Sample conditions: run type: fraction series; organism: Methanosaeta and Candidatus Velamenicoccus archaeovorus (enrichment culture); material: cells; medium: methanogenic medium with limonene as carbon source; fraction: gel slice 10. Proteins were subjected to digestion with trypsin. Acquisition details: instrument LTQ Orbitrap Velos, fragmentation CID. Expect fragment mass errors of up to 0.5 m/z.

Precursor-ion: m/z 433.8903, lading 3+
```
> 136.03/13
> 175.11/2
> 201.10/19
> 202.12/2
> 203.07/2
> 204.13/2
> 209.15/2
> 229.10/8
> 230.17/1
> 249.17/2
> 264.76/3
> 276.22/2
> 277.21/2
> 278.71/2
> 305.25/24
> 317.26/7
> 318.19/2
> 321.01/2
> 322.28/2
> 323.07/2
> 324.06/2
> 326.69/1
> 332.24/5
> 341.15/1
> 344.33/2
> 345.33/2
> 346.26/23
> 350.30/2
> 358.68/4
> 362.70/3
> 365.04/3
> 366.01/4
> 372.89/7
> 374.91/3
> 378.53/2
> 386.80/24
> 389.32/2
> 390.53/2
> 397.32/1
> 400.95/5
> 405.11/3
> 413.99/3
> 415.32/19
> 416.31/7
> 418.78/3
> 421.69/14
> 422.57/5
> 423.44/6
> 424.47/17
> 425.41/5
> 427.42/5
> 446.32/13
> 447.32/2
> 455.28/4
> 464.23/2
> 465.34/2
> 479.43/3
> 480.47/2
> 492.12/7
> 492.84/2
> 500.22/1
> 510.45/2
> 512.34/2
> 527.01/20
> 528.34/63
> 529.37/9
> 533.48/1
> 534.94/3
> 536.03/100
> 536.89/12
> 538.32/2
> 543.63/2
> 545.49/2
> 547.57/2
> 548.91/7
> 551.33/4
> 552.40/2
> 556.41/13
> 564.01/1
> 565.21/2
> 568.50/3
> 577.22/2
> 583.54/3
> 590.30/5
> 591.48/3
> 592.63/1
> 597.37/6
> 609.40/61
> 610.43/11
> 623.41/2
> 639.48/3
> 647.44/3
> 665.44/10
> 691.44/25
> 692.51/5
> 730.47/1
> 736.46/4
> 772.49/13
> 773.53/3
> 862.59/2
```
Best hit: REELYYELGK
Chance of being right: 99%
Mods: none
Molecular formula: C59H90N14O19
Theoretical neutral mass: 1298.6507 Da
Explained intensity: 45%
Backbone bonds with an ion: 6 of 9
Stretches of unproven order: R1-E3, G9-K10
Fragment annotation: 204.13 [y2]; 317.26 [y3]; 446.32 [y4]; 609.40 [y5]; 305.25 [y5^2+]; 772.49 [y6]; 386.80 [y6^2+]; 415.32 [b3]; 528.34 [b4]; 691.44 [b5]; 346.26 [b5^2+]; 548.91 [b8^2+]; 136.03 [imm. Y]; 416.31 [b3 isotope]; 447.32 [y4 isotope]; 529.37 [b4 isotope]; 610.43 [y5 isotope]; 692.51 [b5 isotope]; 773.53 [y6 isotope]